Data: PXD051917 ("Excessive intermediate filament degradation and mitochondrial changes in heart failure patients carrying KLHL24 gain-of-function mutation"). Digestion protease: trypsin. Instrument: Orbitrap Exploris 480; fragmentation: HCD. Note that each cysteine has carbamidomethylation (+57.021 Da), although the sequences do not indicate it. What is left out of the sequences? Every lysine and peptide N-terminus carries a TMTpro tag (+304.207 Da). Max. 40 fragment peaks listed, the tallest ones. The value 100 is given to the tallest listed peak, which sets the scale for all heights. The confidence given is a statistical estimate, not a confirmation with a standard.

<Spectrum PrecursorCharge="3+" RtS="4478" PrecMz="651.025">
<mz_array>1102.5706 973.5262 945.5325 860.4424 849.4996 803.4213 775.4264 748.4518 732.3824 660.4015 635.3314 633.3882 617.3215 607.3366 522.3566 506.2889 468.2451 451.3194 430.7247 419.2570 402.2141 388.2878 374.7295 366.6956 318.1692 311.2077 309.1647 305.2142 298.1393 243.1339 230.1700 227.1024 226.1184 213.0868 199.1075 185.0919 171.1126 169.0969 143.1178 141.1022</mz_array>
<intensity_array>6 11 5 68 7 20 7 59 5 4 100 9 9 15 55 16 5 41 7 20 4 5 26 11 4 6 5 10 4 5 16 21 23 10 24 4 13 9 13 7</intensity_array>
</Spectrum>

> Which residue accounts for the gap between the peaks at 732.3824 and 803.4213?
Observed difference: 71.0389. Matching residue: alanine (A). Residue mass: 71.0371.

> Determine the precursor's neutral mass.
Applying (m/z − 1.00728) × 3 yields 1950.053 Da.

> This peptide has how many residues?
13 amino acid residues.

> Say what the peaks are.
ion	m/z
y1 +K	451.3194
y2 +A	522.3566
y4 +PE	748.4518
y4^2+	374.7295
y5 +T	849.4996
b1 +N	419.2570
b2 +S	506.2889
b3 +E	635.3314
b4 +P	732.3824
b5 +A	803.4213
b6 +G	860.4424
b7 +L	973.5262
b8 +E	1102.5706
y3-H2O	633.3882
b3-H2O	617.3215
a3	607.3366
a5	775.4264
a7	945.5325
internal PA-CO	141.1022
internal GL-CO	143.1178
internal PA	169.0969
internal GL	171.1126
internal TP	199.1075
internal PAG	226.1184
internal EP	227.1024
internal LE	243.1339
internal EPA	298.1393
internal PAGLE	468.2451
whole tag	305.2142

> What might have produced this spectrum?
NSEPAGLETPEAK 99%